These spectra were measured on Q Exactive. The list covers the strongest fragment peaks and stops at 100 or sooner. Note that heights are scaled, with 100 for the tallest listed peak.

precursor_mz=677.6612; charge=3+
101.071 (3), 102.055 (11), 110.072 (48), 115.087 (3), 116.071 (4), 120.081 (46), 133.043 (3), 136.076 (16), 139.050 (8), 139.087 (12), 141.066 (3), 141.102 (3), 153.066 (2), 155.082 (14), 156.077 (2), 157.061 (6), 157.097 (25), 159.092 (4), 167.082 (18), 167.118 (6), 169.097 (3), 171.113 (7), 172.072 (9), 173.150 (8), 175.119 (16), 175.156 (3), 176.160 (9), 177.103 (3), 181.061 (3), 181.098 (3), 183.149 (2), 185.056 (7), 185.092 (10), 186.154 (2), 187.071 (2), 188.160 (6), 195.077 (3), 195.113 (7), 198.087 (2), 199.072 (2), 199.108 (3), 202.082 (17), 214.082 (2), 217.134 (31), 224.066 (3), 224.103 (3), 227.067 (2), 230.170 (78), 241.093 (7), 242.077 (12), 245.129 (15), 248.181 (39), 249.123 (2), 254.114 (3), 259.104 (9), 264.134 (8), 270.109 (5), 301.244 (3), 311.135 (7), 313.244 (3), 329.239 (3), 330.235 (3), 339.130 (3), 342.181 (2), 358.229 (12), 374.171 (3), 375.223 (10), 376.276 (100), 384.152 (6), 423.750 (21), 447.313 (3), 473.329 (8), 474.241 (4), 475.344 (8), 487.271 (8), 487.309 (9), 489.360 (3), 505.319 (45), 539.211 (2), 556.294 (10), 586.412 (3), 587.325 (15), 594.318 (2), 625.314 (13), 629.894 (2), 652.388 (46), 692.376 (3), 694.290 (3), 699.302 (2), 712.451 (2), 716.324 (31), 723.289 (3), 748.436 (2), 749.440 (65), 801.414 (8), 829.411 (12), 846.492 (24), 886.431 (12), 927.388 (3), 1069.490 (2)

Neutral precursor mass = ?
2029.962 Da, found by subtracting 1.00728 from the m/z and multiplying the difference by 3.

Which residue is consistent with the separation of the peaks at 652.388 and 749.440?
The residue mass of proline (P) is 97.053, which matches the gap of 97.052.

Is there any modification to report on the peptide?
Yes. Modification(s): a TMT 6/10/11-plex tag on the N-terminus, phosphorylation on S3, carbamidomethylation on C4 and a TMT 6/10/11-plex tag on K13.

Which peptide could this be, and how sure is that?
[TMT6plex]-QES[Phospho]C[Carbamidomethyl]LGNSPPFEK[TMT6plex]
Confidence: secure, 98%
Other candidates: none

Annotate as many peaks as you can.
m/z 101.071: imm(Q)
m/z 102.055: imm(E)
m/z 120.081: imm(F)
m/z 133.043: imm(C(cam))
m/z 157.097: SP-CO internal
m/z 167.082: SP-H2O internal
m/z 167.118: PP-CO internal
m/z 171.113: LG internal
m/z 172.072: GN internal
m/z 185.092: SP internal
m/z 195.113: PP internal
m/z 202.082: NS internal
m/z 217.134: PF-CO internal
m/z 230.170: intact tag
m/z 241.093: GNS-H2O internal
m/z 245.129: PF internal
m/z 259.104: GNS internal
m/z 330.235: a1+
m/z 342.181: PPF internal
m/z 358.229: b1+
m/z 374.171: PFE internal
m/z 375.223: y4++
m/z 376.276: y1+
m/z 423.750: y5++
m/z 487.271: b2+
m/z 487.309: y2-H2O+
m/z 505.319: y2+
m/z 556.294: b3-H3PO4+
m/z 652.388: y3+
m/z 716.324: b4-H3PO4+
m/z 749.440: y4+
m/z 829.411: b5-H3PO4+
m/z 846.492: y5+
m/z 886.431: b6-H3PO4+
m/z 927.388: b5+

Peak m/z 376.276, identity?
m/z 376.276 = y1+; the last residue (K), charge 1+.

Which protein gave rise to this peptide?
Poly(ADP-ribose) glycohydrolase (PARG, Q86W56), residues 284 to 296.